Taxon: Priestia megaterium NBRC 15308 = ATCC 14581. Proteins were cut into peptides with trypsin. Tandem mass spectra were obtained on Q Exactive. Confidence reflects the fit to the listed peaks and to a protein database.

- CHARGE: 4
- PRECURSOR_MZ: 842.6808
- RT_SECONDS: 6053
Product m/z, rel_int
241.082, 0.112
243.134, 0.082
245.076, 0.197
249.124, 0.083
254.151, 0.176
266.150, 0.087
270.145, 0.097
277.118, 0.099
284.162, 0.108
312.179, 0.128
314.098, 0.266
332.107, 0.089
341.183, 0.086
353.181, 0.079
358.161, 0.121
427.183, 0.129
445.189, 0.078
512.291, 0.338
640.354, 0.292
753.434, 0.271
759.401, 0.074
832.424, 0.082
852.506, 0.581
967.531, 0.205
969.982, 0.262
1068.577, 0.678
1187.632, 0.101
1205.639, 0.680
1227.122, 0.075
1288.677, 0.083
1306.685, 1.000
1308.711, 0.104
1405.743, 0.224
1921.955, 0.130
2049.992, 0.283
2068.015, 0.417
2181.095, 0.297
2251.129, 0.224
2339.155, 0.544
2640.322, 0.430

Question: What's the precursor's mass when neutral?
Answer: 3366.694 Da; that is (m/z − 1.00728) times 4.

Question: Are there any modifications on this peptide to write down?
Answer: The answer is no.

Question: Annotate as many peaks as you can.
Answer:
y(2)	312.18
y(4)	512.29
y(5)	640.35
y(6)	753.43
y(7)	852.51
y(8)	967.53
y(9)	1068.58
y(10)	1205.64
y(11)	1306.69
y(12)	1405.74
y(16)++	969.98
y(17)	2068.02
y(18)	2181.10
y(20)	2339.16
y(23)	2640.32
y(11)-H2O	1288.68
y(16)-NH3	1921.96
y(17)-H2O	2049.99
int(LE)	243.13
int(DE)	245.08
int(EF-CO)	249.12
int(EF)	277.12
int(DES-H2O)	314.10
int(DES)	332.11
int(LDE)	358.16

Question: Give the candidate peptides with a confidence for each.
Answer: AVLDESITSLSALEFEEQVTHTDVLQSLHR
Confidence in the match: confident, 99%

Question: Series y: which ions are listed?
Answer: y2, y4, y5, y6, y7, y8, y9, y10, y11, y12, y16, y17, y18, y20 and y23.

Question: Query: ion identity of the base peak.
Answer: m/z 1306.685, ion y(11), the last 11 residues (THTDVLQSLHR), charge 1+.